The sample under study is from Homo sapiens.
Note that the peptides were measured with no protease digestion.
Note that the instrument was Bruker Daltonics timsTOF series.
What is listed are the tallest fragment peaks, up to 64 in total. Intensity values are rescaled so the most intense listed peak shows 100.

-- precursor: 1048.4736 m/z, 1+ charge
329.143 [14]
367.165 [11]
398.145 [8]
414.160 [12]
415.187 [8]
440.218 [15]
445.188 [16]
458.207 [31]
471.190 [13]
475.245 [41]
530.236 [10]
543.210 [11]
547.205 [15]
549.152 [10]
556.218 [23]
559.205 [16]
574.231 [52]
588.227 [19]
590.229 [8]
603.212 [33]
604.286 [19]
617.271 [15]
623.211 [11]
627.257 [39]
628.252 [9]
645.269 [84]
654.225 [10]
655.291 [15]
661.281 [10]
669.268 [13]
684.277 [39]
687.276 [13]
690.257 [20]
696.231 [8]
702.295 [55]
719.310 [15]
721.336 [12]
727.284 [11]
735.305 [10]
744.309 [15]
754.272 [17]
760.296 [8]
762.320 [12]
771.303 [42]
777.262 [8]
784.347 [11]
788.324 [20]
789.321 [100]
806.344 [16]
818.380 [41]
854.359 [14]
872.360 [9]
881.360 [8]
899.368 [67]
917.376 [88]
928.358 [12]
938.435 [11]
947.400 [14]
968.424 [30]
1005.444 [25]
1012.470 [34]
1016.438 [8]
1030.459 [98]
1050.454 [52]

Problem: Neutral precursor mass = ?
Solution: Subtract 1.00728 from the m/z and multiply the result by 1: 1047.466 Da.

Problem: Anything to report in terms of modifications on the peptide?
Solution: No.

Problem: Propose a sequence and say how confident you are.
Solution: TEVDEAGSQL (0.99)

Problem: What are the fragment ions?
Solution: b4 at 445.188, y5 at 475.245, b5-H2O at 556.218, b5 at 574.231, y6 at 604.286, a6 at 617.271, b6-H2O at 627.257, b6-H2O isotope at 628.252, b6 at 645.269, b7-H2O at 684.277, b7 at 702.295, y7 at 719.310, b8-H2O at 771.303, b8 at 789.321, y8 at 818.380, b9-H2O at 899.368, b9 at 917.376, prec-H2O at 1030.459

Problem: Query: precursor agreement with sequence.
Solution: The calculated m/z equals 1048.4793; accordingly, the error equals -5.4 ppm.

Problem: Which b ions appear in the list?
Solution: b4, b5, b6, b7, b8 and b9.

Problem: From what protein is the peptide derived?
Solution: Antigen peptide transporter 1 (TAP1, Q03518), residues 634 to 643.